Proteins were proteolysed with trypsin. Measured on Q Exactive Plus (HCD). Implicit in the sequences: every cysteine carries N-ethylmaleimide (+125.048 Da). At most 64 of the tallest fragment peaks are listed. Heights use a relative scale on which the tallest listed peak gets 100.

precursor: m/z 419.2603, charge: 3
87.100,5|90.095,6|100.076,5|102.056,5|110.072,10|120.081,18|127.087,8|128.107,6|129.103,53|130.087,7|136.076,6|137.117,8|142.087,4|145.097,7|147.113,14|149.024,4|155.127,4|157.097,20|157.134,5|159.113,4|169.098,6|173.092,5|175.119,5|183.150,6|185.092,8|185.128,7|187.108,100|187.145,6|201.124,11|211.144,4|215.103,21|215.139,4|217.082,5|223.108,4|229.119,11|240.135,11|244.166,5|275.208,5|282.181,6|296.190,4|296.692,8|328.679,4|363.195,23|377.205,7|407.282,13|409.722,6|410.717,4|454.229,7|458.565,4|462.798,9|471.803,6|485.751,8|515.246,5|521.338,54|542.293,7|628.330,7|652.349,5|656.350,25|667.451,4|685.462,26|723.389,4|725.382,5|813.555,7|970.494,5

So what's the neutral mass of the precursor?
1254.759 Da, from (m/z − 1.00728) × 3.

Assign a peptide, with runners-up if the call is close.
1. DVVEKPTIVKK, 0.99

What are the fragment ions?
- a2, 187.108
- y9^2, 521.338
- y1-18, 129.103
- y6, 685.462
- b2, 215.103
- y1, 147.113
- y7^2, 407.282
- y8-18^2, 462.798
- y7, 813.555
- y1-17, 130.087
- y8^2, 471.803
- E immonium, 102.056
- y2, 275.208
- y6-18, 667.451

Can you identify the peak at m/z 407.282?
m/z 407.282: y7^2, the last 7 residues (KPTIVKK), charge 2+.

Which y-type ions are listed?
y1, y2, y6, y7, y8 and y9.

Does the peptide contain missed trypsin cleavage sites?
1: after K10.